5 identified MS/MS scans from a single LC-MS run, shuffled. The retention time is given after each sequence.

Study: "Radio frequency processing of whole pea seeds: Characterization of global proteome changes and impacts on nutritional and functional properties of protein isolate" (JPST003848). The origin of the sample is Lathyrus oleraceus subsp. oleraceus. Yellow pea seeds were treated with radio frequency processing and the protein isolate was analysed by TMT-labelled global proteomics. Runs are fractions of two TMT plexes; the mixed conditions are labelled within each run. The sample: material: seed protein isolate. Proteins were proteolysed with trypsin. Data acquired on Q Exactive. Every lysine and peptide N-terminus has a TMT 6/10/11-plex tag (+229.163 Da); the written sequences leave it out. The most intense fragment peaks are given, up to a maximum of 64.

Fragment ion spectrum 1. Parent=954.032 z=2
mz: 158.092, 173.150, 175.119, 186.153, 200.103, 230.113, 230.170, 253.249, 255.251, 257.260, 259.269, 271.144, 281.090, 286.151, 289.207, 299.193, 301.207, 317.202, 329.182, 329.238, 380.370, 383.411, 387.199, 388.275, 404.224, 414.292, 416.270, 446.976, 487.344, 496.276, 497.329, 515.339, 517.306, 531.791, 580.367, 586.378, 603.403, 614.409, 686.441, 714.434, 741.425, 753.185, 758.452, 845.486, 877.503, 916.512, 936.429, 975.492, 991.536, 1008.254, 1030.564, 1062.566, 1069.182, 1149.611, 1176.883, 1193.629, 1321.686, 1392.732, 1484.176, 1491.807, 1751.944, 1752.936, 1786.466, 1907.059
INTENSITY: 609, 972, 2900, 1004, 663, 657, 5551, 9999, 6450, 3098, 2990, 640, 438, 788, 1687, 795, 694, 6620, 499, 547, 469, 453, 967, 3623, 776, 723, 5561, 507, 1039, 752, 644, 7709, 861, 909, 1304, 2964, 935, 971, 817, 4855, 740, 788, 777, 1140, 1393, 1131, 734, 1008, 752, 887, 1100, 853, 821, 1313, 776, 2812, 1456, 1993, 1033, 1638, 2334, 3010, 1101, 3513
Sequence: SVVAQYNASQLITQR
Match probability: 99%
What each peak is: 158.092 (y1-NH3+), 175.119 (y1+), 200.103 (int(AQ)), 230.113 (int(TQ)), 230.170 (intact tag), 286.151 (y2-NH3+), 289.207 (a1+), 317.202 (b1+), 329.182 (int(SQL)), 387.199 (y3-NH3+), 388.275 (a2+), 404.224 (y3+), 416.270 (b2+), 487.344 (a3+), 497.329 (b3-H2O+), 515.339 (b3+), 517.306 (y4+), 586.378 (b4+), 686.441 (a5+), 714.434 (b5+), 741.425 (y6-NH3+), 758.452 (y6+), 845.486 (y7+), 877.503 (b6+), 916.512 (y8+), 991.536 (b7+), 1030.564 (y9+), 1062.566 (b8+), 1149.611 (b9+), 1193.629 (y10+), 1321.686 (y11+), 1392.732 (y12+), 1491.807 (y13+), 1907.059 (p+)
Eluted at 53.4 min

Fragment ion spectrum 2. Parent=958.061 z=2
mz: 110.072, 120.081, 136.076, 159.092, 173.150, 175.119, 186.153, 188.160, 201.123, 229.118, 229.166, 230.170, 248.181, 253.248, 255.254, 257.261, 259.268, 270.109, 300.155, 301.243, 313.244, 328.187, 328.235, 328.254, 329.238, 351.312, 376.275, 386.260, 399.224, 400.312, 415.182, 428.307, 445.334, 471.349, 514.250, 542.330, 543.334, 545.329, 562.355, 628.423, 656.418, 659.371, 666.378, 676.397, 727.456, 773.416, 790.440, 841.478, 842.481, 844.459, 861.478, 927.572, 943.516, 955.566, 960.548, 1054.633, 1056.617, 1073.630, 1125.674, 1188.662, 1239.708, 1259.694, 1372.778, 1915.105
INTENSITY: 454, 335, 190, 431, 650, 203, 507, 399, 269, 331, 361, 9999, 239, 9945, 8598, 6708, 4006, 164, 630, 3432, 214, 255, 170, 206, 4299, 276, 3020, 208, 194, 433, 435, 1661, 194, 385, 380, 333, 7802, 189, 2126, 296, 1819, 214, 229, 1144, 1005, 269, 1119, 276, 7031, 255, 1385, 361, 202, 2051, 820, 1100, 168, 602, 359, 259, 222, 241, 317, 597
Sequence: VVDLADIVANNWK
Match probability: 99%
What each peak is: 159.092 (immonium W), 201.123 (int(DL-CO)), 229.118 (int(DL)), 230.170 (intact tag), 300.155 (int(DLA)), 301.243 (a1+), 328.187 (int(VDL)), 329.238 (b1+), 376.275 (y1+), 399.224 (int(VDLA)), 400.312 (a2+), 415.182 (int(DLAD)), 428.307 (b2+), 543.334 (b3+), 545.329 (y2-NH3+), 562.355 (y2+), 628.423 (a4+), 656.418 (b4+), 659.371 (y3-NH3+), 676.397 (y3+), 727.456 (b5+), 773.416 (y4-NH3+), 790.440 (y4+), 842.481 (b6+), 844.459 (y5-NH3+), 861.478 (y5+), 927.572 (a7+), 943.516 (y6-NH3+), 955.566 (b7+), 960.548 (y6+), 1054.633 (b8+), 1073.630 (y7+), 1125.674 (b9+), 1188.662 (y8+), 1239.708 (b10+), 1259.694 (y9+), 1372.778 (y10+), 1915.105 (p+)
Eluted at 84.3 min

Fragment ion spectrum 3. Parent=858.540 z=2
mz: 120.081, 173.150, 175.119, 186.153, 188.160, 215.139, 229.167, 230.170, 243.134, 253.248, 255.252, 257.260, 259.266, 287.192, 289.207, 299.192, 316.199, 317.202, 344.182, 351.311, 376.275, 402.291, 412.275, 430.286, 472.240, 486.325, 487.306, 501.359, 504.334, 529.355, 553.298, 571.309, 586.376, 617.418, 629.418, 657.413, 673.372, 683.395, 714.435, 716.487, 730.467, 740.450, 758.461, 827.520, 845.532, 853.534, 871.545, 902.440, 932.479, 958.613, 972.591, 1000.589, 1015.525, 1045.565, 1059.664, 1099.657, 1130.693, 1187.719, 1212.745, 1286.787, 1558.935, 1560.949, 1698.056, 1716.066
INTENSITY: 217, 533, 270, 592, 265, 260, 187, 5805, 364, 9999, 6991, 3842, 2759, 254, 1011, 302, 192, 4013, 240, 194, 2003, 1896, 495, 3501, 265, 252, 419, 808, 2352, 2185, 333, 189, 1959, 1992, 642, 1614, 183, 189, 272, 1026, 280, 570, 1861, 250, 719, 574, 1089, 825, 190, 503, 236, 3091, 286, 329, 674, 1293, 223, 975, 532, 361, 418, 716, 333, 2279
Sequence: SIVGATLEVIQK
Match probability: 99%
What each peak is: 215.139 (int(TL)), 230.170 (intact tag), 243.134 (int(LE)), 289.207 (a1+), 317.202 (b1+), 344.182 (int(TLE)), 376.275 (y1+), 402.291 (a2+), 412.275 (b2-H2O+), 430.286 (b2+), 486.325 (y2-H2O+), 487.306 (y2-NH3+), 501.359 (a3+), 504.334 (y2+), 529.355 (b3+), 586.376 (b4+), 617.418 (y3+), 629.418 (a5+), 657.413 (b5+), 716.487 (y4+), 730.467 (a6+), 740.450 (b6-H2O+), 758.461 (b6+), 827.520 (y5-H2O+), 845.532 (y5+), 853.534 (b7-H2O+), 871.545 (b7+), 958.613 (y6+), 972.591 (a8+), 1000.589 (b8+), 1059.664 (y7+), 1099.657 (b9+), 1130.693 (y8+), 1187.719 (y9+), 1212.745 (b10+), 1286.787 (y10+), 1716.066 (p+)
Eluted at 69.9 min

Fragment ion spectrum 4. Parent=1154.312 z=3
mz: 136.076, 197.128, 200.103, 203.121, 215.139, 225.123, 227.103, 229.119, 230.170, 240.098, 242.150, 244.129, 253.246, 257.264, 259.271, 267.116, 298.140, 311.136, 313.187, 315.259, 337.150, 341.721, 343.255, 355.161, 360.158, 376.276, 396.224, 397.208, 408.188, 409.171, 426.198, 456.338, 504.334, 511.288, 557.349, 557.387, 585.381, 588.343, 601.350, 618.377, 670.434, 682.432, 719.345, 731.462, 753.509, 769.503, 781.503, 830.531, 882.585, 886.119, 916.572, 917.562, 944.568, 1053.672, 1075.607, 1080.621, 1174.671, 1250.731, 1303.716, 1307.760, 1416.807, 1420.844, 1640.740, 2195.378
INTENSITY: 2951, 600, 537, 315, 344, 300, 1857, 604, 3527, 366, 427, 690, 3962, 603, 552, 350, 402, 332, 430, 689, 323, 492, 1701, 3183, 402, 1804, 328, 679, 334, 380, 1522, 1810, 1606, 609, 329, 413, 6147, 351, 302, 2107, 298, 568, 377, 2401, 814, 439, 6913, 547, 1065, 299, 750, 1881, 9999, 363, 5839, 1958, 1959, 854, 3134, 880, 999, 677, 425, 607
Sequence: LLEPVYMVEIQAPEQALGGIYSVLNQK
Match probability: 99%
What each peak is: 136.076 (immonium Y), 197.128 (int(PV)), 200.103 (int(QA)), 227.103 (int(EP)), 229.119 (int(VE)), 230.170 (intact tag), 242.150 (int(IQ)), 298.140 (int(APE)), 313.187 (int(IQA)), 315.259 (a1+), 337.150 (int(PEQ-H2O)), 343.255 (b1+), 355.161 (int(PEQ)), 360.158 (int(MVE)), 376.276 (y1+), 426.198 (int(QAPE)), 456.338 (b2+), 504.334 (y2+), 557.387 (a3+), 585.381 (b3+), 601.350 (y3-NH3+), 618.377 (y3+), 682.432 (b4+), 719.345 (int(PVYMVE)), 731.462 (y4+), 753.509 (a5+), 781.503 (b5+), 830.531 (y5+), 916.572 (a6+), 917.562 (y6+), 944.568 (b6+), 1075.607 (b7+), 1080.621 (y7+), 1174.671 (b8+), 1250.731 (y9+), 1303.716 (b9+), 1307.760 (y10+), 1416.807 (b10+), 1420.844 (y11+)
Eluted at 104.9 min

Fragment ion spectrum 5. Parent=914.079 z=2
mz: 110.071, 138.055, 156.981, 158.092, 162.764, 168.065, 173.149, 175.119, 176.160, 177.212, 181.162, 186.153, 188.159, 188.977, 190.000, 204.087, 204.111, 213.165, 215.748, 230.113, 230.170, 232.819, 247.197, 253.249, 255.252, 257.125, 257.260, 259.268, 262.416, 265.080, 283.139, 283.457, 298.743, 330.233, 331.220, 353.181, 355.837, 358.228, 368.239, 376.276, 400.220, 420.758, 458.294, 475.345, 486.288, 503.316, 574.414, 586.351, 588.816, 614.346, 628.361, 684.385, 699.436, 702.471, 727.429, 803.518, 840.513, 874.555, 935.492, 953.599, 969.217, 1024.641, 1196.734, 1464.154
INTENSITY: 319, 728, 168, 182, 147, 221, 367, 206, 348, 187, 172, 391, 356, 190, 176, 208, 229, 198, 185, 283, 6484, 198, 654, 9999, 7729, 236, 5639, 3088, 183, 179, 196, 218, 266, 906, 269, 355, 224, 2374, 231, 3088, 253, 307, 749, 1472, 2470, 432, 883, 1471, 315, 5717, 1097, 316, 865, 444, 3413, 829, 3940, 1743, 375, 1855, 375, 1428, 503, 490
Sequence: QQQILLATQVVK
Match probability: 99%
What each peak is: 230.113 (int(TQ)), 230.170 (intact tag), 257.125 (int(QQ)), 330.233 (a1+), 358.228 (b1+), 376.276 (y1+), 400.220 (int(ATQV)), 458.294 (a2+), 475.345 (y2+), 486.288 (b2+), 574.414 (y3+), 586.351 (a3+), 614.346 (b3+), 699.436 (a4+), 702.471 (y4+), 727.429 (b4+), 803.518 (y5+), 840.513 (b5+), 874.555 (y6+), 953.599 (b6+), 1024.641 (b7+)
Eluted at 59.8 min